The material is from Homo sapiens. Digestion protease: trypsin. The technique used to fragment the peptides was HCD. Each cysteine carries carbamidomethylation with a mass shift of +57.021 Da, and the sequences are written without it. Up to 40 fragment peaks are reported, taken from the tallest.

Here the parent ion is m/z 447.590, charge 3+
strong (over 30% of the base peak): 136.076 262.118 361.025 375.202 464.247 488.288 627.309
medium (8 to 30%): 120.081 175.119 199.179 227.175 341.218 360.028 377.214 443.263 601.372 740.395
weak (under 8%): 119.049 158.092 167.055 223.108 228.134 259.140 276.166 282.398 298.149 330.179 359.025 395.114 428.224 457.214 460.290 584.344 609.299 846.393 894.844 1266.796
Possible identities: {"FNILILYSTTR": "99%"}
Mods: none
Theoretical neutral mass: 1339.7500 Da
Bonds covered: 9 of 10
From protein: F-box only protein 4 (FBXO4, Q9UKT5)
Order taken from the database: F1-N2
Fragment assignments:
y4: 464.247
immonium Y: 136.076
y5: 627.309
b2: 262.118
b3: 375.202
b4: 488.288
immonium F: 120.081
y3: 377.214
y6: 740.395
y1: 175.119
internal-NIL: 341.218
b5: 601.372
internal-IL: 227.175
internal-IL-CO: 199.179
y2: 276.166
y5-H2O: 609.299
b5-NH3: 584.344
y2-NH3: 259.140
y1-NH3: 158.092
a4: 460.290
internal-NI: 228.134